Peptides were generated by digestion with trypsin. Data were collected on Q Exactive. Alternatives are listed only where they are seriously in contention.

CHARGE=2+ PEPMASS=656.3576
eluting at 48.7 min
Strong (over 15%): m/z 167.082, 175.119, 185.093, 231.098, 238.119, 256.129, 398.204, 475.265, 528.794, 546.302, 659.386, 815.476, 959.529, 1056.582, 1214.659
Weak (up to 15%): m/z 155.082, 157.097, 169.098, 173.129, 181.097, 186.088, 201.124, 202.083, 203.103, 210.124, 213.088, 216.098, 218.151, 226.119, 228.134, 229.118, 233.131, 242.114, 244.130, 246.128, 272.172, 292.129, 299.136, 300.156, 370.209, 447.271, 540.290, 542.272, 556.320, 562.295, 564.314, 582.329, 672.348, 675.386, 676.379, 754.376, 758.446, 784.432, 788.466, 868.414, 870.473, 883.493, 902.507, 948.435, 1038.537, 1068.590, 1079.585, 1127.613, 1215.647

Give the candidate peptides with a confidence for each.
PSAPGSGVIAGGSVR
Match probability: 99%
Competing matches: none

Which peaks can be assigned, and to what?
175.119: y1, 475.265: y5, 546.302: y6, 659.386: y7, 758.446: y8, 815.476: y9, 902.507: y10, 959.529: y11, 1056.582: y12, 528.794: y12^2+, 1127.613: y13, 564.314: y13^2+, 1214.659: y14, 185.093: b2, 256.129: b3, 167.082: b2-H2O, 238.119: b3-H2O, 157.097: a2, 228.134: a3, 155.082: internal-PG, 169.098: internal-AP, 186.088: internal-AGG, 202.083: internal-GSG, 226.119: internal-APG, 242.114: internal-PGS, 244.130: internal-SGV, 299.136: internal-PGSG, 398.204: internal-PGSGV

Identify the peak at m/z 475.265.
The peak at m/z 475.265 belongs to y5, i.e. the last 5 residues (GGSVR), charge 1+.